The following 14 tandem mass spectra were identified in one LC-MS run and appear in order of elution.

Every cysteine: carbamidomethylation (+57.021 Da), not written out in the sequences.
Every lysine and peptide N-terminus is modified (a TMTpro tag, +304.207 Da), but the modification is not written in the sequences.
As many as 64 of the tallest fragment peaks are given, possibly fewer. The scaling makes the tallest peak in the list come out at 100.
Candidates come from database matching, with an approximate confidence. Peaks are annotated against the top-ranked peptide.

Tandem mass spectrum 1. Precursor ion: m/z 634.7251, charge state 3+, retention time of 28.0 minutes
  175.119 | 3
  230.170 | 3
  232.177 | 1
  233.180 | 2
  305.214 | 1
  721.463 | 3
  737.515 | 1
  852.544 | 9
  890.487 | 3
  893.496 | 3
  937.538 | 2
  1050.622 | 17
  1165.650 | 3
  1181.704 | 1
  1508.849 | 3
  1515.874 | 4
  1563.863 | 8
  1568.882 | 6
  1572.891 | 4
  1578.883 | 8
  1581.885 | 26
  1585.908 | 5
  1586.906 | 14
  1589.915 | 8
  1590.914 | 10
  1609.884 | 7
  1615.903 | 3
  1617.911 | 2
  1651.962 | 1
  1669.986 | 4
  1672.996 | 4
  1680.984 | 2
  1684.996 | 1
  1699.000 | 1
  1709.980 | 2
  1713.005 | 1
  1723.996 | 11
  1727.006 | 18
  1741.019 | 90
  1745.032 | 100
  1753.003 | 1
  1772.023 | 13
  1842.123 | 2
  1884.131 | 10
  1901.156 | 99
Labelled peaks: 175.119 [y1] | 721.463 [y3] | 937.538 [y5] | 1050.622 [y6] | 1165.650 [y7] | 737.515 [b1] | 852.544 [b2] | 1181.704 [b5] | 305.214 [whole tag]
Plausible peptides:
* KDISENKR 90%
Backbone bonds with an ion: 5 of 7
Observed mass: 1901.153 Da

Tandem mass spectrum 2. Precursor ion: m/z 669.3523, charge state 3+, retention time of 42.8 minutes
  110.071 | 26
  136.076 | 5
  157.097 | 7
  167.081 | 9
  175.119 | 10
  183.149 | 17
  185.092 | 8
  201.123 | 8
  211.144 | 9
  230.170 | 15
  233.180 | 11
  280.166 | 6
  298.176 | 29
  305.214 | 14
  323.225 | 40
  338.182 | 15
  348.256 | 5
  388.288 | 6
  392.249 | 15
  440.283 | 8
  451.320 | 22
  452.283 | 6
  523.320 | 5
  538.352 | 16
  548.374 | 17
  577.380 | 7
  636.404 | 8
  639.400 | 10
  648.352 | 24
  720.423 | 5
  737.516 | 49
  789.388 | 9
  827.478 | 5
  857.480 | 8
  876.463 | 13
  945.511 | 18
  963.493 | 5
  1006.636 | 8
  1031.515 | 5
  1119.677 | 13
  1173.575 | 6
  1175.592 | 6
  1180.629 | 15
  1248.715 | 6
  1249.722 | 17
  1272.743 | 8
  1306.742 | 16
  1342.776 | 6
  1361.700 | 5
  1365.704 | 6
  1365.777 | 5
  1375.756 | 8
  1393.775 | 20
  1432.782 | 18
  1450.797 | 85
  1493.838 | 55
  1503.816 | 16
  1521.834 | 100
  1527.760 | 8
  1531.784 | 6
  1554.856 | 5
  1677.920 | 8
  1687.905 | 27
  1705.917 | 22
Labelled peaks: 451.320 [y1] | 538.352 [y2] | 639.400 [y3] | 827.478 [y5] | 648.352 [b3] | 876.463 [b5] | 963.493 [b6] | 305.214 [whole tag]
Plausible peptides:
* VEDVESSESTTSK 90%
Backbone bonds with an ion: 7 of 12
Observed mass: 2005.035 Da

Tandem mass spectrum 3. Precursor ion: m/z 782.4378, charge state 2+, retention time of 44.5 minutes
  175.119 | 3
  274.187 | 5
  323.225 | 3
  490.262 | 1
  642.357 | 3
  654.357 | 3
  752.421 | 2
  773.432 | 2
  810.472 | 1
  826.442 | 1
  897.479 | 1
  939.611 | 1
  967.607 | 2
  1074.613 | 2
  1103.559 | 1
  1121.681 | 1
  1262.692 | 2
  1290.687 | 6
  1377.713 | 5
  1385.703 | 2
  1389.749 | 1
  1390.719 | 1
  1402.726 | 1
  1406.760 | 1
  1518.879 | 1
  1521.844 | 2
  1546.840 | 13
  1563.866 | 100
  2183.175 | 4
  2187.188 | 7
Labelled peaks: 175.119 [y1] | 274.187 [y2] | 490.262 [y4] | 1103.559 [y9] | 1074.613 [b6] | 1290.687 [b8] | 1389.749 [b9] | 1262.692 [a8] | 773.432 [prec-H2O²⁺] | 1563.866 [prec]
Plausible peptides:
* RIEELESEVR 90%
Backbone bonds with an ion: 4 of 9
Observed mass: 1562.861 Da

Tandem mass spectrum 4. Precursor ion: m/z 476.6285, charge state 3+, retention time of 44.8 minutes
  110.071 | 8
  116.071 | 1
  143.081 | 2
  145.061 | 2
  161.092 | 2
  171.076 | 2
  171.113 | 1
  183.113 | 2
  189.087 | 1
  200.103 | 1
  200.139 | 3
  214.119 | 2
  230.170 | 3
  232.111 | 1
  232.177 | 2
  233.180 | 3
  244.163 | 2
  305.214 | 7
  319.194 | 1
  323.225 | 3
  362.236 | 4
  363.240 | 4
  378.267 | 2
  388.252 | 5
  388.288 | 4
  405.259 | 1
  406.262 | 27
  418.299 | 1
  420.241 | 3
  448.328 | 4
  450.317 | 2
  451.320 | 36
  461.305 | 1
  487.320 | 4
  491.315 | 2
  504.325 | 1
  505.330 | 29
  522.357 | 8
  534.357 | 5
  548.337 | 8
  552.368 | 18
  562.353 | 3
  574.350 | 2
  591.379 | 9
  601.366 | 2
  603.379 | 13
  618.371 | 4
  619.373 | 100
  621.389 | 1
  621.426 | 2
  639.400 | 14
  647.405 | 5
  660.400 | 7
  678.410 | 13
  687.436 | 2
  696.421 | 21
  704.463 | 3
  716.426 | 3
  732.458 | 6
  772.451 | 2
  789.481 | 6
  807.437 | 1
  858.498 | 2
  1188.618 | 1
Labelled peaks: 451.320 [y1] | 552.368 [y2] | 639.400 [y3] | 696.421 [y4] | 405.259 [y5²⁺] | 406.262 [b1] | 505.330 [b2] | 619.373 [b3] | 732.458 [b4] | 789.481 [b5] | 534.357 [y2-H2O] | 621.389 [y3-H2O] | 678.410 [y4-H2O] | 487.320 [b2-H2O] | 601.366 [b3-H2O] | 772.451 [b5-NH3] | 858.498 [b6-H2O] | 378.267 [a1] | 591.379 [a3] | 704.463 [a4] | 145.061 [GS internal] | 161.092 [ST-CO internal] | 171.076 [ST-H2O internal] | 171.113 [IG internal] | 189.087 [ST internal] | 214.119 [VN internal] | 305.214 [whole tag]
Plausible peptides:
* TVNIGSTK 99%
Backbone bonds with an ion: 7 of 7
Observed mass: 1426.864 Da

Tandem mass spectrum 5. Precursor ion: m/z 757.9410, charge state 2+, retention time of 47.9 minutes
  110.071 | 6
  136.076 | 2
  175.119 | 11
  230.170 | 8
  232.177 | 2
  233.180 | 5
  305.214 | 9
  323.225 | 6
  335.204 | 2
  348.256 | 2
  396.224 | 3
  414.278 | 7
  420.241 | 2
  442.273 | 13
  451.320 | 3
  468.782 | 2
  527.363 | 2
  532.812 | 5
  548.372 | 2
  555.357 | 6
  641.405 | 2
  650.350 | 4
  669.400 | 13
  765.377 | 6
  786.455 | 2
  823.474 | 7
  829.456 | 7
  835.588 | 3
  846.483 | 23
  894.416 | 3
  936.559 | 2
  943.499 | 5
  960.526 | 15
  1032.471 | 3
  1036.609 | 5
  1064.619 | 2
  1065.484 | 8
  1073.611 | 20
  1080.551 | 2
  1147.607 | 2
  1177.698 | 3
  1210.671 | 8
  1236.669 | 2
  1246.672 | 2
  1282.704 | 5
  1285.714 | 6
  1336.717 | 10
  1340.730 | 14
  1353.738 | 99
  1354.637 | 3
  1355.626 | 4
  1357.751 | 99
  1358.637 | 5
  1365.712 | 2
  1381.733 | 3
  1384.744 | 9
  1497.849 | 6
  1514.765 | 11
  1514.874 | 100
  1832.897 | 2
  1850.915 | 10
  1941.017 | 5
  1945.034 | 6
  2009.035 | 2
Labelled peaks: 175.119 [y1] | 846.483 [y7] | 960.526 [y8] | 1073.611 [y9] | 442.273 [b1] | 555.357 [b2] | 669.400 [b3] | 823.474 [b5] | 936.559 [b6] | 468.782 [b6²⁺] | 1064.619 [b7] | 532.812 [b7²⁺] | 1177.698 [b8] | 829.456 [y7-NH3] | 943.499 [y8-NH3] | 414.278 [a1] | 527.363 [a2] | 641.405 [a3] | 1514.874 [prec] | 396.224 [PGLQ internal] | 110.071 [immonium H] | 136.076 [immonium Y] | 305.214 [whole tag]
Plausible peptides:
* HLNPGLQLYR 99%
Backbone bonds with an ion: 8 of 9
Observed mass: 1513.867 Da

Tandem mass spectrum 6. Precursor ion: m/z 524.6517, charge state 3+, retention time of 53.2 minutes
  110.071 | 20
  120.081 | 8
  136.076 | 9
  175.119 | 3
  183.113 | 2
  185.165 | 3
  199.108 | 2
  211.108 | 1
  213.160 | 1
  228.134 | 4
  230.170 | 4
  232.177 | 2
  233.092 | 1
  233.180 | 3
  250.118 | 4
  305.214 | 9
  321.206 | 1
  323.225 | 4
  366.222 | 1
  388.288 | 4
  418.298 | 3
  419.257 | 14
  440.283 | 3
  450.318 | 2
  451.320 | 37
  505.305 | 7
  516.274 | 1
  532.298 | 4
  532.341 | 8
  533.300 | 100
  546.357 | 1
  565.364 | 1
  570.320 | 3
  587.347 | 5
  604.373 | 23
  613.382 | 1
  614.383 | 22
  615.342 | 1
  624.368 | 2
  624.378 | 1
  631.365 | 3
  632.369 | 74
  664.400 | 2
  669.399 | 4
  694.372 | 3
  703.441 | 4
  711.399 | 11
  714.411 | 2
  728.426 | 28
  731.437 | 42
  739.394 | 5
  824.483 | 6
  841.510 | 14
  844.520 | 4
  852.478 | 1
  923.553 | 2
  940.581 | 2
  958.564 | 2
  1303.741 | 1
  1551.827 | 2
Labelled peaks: 451.320 [y1] | 614.383 [y2] | 728.426 [y3] | 841.510 [y4] | 940.581 [y5] | 419.257 [b1] | 533.300 [b2] | 632.369 [b3] | 731.437 [b4] | 844.520 [b5] | 958.564 [b6] | 711.399 [y3-NH3] | 824.483 [y4-NH3] | 923.553 [y5-NH3] | 516.274 [b2-NH3] | 615.342 [b3-NH3] | 714.411 [b4-NH3] | 505.305 [a2] | 604.373 [a3] | 703.441 [a4] | 185.165 [VI-CO internal] | 213.160 [VI internal] | 228.134 [IN internal] | 136.076 [immonium Y] | 305.214 [whole tag]
Plausible peptides:
* NNVVINYK 99%
Backbone bonds with an ion: 7 of 7
Observed mass: 1570.933 Da

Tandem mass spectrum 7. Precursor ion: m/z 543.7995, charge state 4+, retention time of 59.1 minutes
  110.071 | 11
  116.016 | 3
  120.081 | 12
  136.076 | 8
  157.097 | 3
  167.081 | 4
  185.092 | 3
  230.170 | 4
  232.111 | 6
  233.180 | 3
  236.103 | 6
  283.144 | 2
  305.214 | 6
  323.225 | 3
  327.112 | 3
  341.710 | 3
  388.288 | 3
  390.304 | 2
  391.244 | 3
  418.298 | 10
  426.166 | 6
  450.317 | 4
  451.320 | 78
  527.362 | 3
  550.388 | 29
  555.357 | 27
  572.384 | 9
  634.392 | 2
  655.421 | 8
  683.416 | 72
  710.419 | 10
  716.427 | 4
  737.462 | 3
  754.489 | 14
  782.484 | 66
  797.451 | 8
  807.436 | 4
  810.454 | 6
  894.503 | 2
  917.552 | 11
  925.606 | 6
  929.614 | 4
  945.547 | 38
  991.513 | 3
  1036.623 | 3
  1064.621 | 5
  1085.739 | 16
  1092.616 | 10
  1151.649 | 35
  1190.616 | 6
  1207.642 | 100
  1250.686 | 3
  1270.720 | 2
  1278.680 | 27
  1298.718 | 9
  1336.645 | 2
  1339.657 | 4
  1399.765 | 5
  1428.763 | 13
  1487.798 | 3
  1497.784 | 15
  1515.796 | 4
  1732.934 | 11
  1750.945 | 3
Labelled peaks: 451.320 [y1] | 550.388 [y2] | 710.419 [y3] | 797.451 [y4] | 894.503 [y5] | 418.298 [b1] | 555.357 [b2] | 683.416 [b3] | 782.484 [b4] | 945.547 [b5] | 1092.616 [b6] | 1207.642 [b7] | 1278.680 [b8] | 1190.616 [b7-NH3] | 390.304 [a1] | 527.362 [a2] | 655.421 [a3] | 754.489 [a4] | 917.552 [a5] | 1064.621 [a6] | 1250.686 [a8] | 157.097 [PS-CO internal] | 167.081 [PS-H2O internal] | 185.092 [PS internal] | 426.166 [YFD internal] | 110.071 [immonium H] | 120.081 [immonium F] | 136.076 [immonium Y] | 305.214 [whole tag]
Plausible peptides:
* LHQVYFDAPSCVK 99%
Backbone bonds with an ion: 12 of 12
Observed mass: 2171.169 Da

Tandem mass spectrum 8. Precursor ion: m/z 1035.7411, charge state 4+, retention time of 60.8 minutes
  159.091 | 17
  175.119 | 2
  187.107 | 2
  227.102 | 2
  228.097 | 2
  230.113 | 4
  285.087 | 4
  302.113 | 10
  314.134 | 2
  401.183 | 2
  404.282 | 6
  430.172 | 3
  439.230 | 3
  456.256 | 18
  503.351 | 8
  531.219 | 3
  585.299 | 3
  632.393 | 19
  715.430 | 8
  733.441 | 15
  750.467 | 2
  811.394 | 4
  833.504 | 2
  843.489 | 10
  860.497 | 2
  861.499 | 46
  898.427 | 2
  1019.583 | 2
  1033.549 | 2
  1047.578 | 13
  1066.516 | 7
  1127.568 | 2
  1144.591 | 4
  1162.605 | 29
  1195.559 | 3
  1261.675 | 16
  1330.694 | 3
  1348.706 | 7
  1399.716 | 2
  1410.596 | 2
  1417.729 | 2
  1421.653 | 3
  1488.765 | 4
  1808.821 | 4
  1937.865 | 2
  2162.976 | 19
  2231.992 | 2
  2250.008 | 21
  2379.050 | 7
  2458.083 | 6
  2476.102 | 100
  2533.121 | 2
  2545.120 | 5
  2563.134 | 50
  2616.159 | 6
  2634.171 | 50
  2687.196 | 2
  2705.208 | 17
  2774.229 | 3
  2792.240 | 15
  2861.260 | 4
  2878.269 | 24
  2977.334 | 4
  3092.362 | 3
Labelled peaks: 175.119 [y1] | 456.256 [y4] | 585.299 [y5] | 811.394 [y7] | 898.427 [y8] | 1066.516 [y10] | 1195.559 [y11] | 1421.653 [y13] | 1808.821 [y16] | 1937.865 [y17] | 2162.976 [y19] | 2250.008 [y20] | 2379.050 [y21] | 2476.102 [y22] | 2563.134 [y23] | 2634.171 [y24] | 2705.208 [y25] | 2792.240 [y26] | 404.282 [b1] | 503.351 [b2] | 632.393 [b3] | 733.441 [b4] | 861.499 [b5] | 1047.578 [b6] | 1162.605 [b7] | 1261.675 [b8] | 1348.706 [b9] | 439.230 [y4-NH3] | 2231.992 [y20-H2O] | 2458.083 [y22-H2O] | 2545.120 [y23-H2O] | 2616.159 [y24-H2O] | 2687.196 [y25-H2O] | 2774.229 [y26-H2O] | 2861.260 [y27-H2O] | 715.430 [b4-H2O] | 843.489 [b5-H2O] | 1144.591 [b7-H2O] | 1330.694 [b9-H2O] | 1417.729 [b10-H2O] | 1488.765 [b11-H2O] | 833.504 [a5] | 1019.583 [a6] | 187.107 [VS internal] | 227.102 [PE internal] | 230.113 [TQ internal] | 302.113 [WD internal] | 314.134 [SPE internal] | 401.183 [WDV internal] | 430.172 [QWD internal] | 531.219 [TQWD internal] | 159.091 [immonium W]
Plausible peptides:
* VVETQWDVSSAASPESPQECARPEEPASPEEPPSR 99%
Backbone bonds with an ion: 26 of 34
Observed mass: 4138.935 Da

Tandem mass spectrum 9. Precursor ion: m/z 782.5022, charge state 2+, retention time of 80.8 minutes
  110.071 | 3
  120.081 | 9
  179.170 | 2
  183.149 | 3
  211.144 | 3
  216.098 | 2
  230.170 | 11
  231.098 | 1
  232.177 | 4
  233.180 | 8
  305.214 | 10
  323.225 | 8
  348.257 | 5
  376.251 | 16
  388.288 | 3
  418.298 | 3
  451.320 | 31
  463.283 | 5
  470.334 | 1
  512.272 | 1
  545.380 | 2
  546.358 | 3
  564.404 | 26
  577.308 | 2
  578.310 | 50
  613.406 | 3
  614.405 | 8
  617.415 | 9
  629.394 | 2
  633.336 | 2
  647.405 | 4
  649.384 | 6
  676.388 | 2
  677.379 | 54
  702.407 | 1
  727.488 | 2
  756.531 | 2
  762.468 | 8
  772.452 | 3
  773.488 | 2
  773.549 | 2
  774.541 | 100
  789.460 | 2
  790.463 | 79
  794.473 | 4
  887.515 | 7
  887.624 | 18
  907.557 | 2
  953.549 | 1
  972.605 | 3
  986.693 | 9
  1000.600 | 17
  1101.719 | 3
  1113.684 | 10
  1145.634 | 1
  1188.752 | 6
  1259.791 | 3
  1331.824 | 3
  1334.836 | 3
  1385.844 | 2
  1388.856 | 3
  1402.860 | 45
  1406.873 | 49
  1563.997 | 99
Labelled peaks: 451.320 [y1] | 564.404 [y2] | 774.541 [y4] | 887.624 [y5] | 986.693 [y6] | 1101.719 [y7] | 1188.752 [y8] | 376.251 [b1] | 463.283 [b2] | 578.310 [b3] | 677.379 [b4] | 790.463 [b5] | 887.515 [b6] | 1000.600 [b7] | 1113.684 [b8] | 756.531 [y4-H2O] | 772.452 [b5-H2O] | 348.257 [a1] | 649.384 [a4] | 762.468 [a5] | 972.605 [a7] | 1563.997 [prec] | 183.149 [LP-CO internal] | 211.144 [LP internal] | 305.214 [whole tag]
Plausible peptides:
* ASDVLPILK 99%
Backbone bonds with an ion: 8 of 8
Observed mass: 1562.990 Da

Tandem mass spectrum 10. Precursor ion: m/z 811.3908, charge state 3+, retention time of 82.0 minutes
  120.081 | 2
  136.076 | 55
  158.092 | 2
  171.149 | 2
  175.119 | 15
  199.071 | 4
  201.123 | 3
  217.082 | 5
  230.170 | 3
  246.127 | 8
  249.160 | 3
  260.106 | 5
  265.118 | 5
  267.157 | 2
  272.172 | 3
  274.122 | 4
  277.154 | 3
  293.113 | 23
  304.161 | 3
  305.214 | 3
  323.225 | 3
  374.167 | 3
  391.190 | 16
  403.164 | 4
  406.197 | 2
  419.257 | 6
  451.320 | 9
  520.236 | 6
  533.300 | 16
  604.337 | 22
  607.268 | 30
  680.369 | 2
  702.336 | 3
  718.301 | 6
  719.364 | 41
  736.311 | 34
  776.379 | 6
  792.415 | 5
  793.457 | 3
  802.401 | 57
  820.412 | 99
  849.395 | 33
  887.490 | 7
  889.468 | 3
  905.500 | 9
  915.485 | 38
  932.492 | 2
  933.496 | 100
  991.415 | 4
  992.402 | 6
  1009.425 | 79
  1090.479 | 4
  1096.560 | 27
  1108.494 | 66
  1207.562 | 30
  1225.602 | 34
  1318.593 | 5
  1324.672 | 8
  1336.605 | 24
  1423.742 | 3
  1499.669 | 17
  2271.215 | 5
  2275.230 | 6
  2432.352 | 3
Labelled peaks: 175.119 [y1] | 304.161 [y2] | 391.190 [y3] | 520.236 [y4] | 607.268 [y5] | 736.311 [y6] | 849.395 [y7] | 1009.425 [y8] | 1108.494 [y9] | 1207.562 [y10] | 1336.605 [y11] | 1499.669 [y12] | 419.257 [b1] | 533.300 [b2] | 604.337 [b3] | 719.364 [b4] | 820.412 [b5] | 933.496 [b6] | 1096.560 [b7] | 1225.602 [b8] | 1324.672 [b9] | 1423.742 [b10] | 158.092 [y1-NH3] | 374.167 [y3-NH3] | 718.301 [y6-H2O] | 991.415 [y8-H2O] | 992.402 [y8-NH3] | 1090.479 [y9-H2O] | 1318.593 [y11-H2O] | 702.336 [b4-NH3] | 802.401 [b5-H2O] | 915.485 [b6-H2O] | 792.415 [a5] | 905.500 [a6] | 199.071 [DT-H2O internal] | 217.082 [DT internal] | 246.127 [CL-CO internal] | 249.160 [LY-CO internal] | 260.106 [VC internal] | 265.118 [YE-CO internal] | 274.122 [CL internal] | 277.154 [LY internal] | 293.113 [YE internal] | 403.164 [CLE internal] | 406.197 [LYE internal] | 136.076 [immonium Y] | 305.214 [whole tag]
Plausible peptides:
* NNADTLYEVVCLESESER 99%
Backbone bonds with an ion: 17 of 17
Observed mass: 2431.151 Da

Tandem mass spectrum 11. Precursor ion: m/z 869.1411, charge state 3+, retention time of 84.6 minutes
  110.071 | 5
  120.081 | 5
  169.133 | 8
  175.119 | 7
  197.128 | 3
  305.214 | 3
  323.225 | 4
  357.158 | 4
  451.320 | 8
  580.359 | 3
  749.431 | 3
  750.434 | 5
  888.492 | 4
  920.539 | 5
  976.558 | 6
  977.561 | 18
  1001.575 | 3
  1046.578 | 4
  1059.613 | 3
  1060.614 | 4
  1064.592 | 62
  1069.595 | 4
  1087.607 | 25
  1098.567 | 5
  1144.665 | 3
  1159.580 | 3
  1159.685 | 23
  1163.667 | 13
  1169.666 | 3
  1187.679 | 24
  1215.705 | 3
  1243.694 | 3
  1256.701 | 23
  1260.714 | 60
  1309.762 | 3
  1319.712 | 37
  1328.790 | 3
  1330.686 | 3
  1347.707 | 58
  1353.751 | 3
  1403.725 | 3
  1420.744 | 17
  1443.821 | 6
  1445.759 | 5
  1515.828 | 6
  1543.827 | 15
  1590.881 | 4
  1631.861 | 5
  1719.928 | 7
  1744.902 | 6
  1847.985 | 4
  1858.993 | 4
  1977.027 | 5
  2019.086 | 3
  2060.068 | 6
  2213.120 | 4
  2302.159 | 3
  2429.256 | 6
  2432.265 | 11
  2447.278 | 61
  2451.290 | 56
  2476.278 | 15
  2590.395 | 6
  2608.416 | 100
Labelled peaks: 175.119 [y1] | 749.431 [y6] | 976.558 [y9] | 1977.027 [y18] | 1087.607 [b7] | 2213.120 [y20-NH3] | 1069.595 [b7-H2O] | 1059.613 [a7] | 120.081 [immonium F] | 305.214 [whole tag]
Plausible peptides:
* ARPEELSVCPVSGGLSNLLFR 90%
Backbone bonds with an ion: 5 of 20
Observed mass: 2604.401 Da

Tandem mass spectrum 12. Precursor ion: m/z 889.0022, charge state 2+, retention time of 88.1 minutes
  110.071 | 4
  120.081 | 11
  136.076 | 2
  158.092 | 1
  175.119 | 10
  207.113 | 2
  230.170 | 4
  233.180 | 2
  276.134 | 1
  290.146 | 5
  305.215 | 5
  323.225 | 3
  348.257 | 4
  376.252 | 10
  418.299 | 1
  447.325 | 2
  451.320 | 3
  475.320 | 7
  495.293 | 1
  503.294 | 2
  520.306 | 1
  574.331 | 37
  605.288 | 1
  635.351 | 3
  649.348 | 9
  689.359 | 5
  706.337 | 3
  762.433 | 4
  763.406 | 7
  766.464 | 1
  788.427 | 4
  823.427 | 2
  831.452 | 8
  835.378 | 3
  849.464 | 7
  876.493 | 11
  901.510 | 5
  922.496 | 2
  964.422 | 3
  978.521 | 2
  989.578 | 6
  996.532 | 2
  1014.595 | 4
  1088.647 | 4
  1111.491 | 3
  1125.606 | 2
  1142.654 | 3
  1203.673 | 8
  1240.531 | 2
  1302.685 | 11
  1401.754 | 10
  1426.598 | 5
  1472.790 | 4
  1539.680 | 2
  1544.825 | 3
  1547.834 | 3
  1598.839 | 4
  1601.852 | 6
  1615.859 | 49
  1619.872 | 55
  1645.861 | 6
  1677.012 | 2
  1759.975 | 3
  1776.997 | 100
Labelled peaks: 175.119 [y1] | 503.294 [y5] | 574.331 [y6] | 689.359 [y7] | 788.427 [y8] | 901.510 [y9] | 1014.595 [y10] | 1142.654 [y11] | 1302.685 [y12] | 1401.754 [y13] | 376.252 [b1] | 475.320 [b2] | 635.351 [b3] | 763.406 [b4] | 876.493 [b5] | 989.578 [b6] | 1088.647 [b7] | 1203.673 [b8] | 158.092 [y1-NH3] | 348.257 [a1] | 447.325 [a2] | 1776.997 [prec] | 305.215 [whole tag]
Plausible peptides:
* AVCQLLVDAGASLR 99%
Backbone bonds with an ion: 10 of 13
Observed mass: 1775.990 Da
Apparently also in the isolation window: NTEISFQLGEEFEETSIDDR (3+, m/z 888.43): 290.146 [y2] | 520.306 [b2] | 605.288 [y5] | 649.348 [b3] | 706.337 [y6] | 762.433 [b4] | 835.378 [y7] | 849.464 [b5] | 964.422 [y8] | 996.532 [b6] | 1111.491 [y9] | 1240.531 [y10] | 1426.598 [y12] | 1539.680 [y13]

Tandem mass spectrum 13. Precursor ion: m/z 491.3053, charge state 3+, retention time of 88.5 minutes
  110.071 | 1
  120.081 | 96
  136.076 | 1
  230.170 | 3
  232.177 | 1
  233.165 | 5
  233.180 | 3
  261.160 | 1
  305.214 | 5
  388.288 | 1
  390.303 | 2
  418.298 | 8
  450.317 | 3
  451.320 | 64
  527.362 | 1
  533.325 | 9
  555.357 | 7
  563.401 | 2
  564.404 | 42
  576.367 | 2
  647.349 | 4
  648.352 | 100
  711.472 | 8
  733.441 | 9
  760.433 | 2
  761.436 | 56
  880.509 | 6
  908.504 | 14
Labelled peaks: 451.320 [y1] | 564.404 [y2] | 711.472 [y3] | 418.298 [b1] | 533.325 [b2] | 648.352 [b3] | 761.436 [b4] | 908.504 [b5] | 390.303 [a1] | 733.441 [a4] | 880.509 [a5] | 233.165 [LF-CO internal] | 261.160 [LF internal] | 120.081 [immonium F] | 305.214 [whole tag]
Plausible peptides:
* LDDLFLK 99%
Backbone bonds with an ion: 6 of 6
Observed mass: 1470.894 Da

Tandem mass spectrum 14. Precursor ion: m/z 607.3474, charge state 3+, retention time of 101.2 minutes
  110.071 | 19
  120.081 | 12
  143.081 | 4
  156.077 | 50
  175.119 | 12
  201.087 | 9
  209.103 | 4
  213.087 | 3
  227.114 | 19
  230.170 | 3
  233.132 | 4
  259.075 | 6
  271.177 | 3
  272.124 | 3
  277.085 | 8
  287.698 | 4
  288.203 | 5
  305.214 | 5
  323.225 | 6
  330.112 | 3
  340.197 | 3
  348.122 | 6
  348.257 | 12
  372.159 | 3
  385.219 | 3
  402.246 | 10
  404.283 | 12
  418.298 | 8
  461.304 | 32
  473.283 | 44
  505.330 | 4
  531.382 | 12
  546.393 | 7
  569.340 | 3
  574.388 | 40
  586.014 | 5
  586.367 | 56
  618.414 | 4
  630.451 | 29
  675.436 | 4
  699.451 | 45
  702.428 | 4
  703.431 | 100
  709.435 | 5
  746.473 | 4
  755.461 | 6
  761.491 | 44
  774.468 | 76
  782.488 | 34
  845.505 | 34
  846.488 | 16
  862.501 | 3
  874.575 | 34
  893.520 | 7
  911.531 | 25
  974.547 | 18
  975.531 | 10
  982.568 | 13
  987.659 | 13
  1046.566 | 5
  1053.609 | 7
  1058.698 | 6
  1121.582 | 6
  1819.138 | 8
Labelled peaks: 175.119 [y1] | 288.203 [y2] | 402.246 [y3] | 473.283 [y4] | 586.367 [y5] | 699.451 [y6] | 846.488 [y7] | 975.531 [y8] | 1046.566 [y9] | 404.283 [b1] | 461.304 [b2] | 574.388 [b3] | 703.431 [b4] | 774.468 [b5] | 845.505 [b6] | 974.547 [b7] | 1121.582 [b8] | 271.177 [y2-NH3] | 385.219 [y3-NH3] | 569.340 [y5-NH3] | 782.488 [y7-CH4SO] | 911.531 [y8-CH4SO] | 982.568 [y9-CH4SO] | 1053.609 [y10-CH4SO] | 546.393 [a3] | 675.436 [a4] | 746.473 [a5] | 586.014 [prec-CH4SO³⁺] | 143.081 [AA internal] | 201.087 [EA internal] | 259.075 [EM[Oxidation]-H2O internal] | 272.124 [EAA internal] | 277.085 [EM[Oxidation] internal] | 330.112 [AEM[Oxidation]-H2O internal] | 348.122 [AEM[Oxidation] internal] | 305.214 [whole tag]
Plausible peptides:
* VGIEAAEM[Oxidation]LLANLR 99%
Backbone bonds with an ion: 13 of 13
Observed mass: 1819.020 Da

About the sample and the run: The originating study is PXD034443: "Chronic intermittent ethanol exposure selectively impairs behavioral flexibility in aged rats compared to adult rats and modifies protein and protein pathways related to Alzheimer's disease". The sample was sourced from Rattus norvegicus. Experimental condition: material: hippocampus; time: aged (70 weeks old at start); tmt mix: ethanol gavage and water gavage rats; fraction: 11. The proteins were cleaved with trypsin. What were the spectra measured on? Q Exactive HF.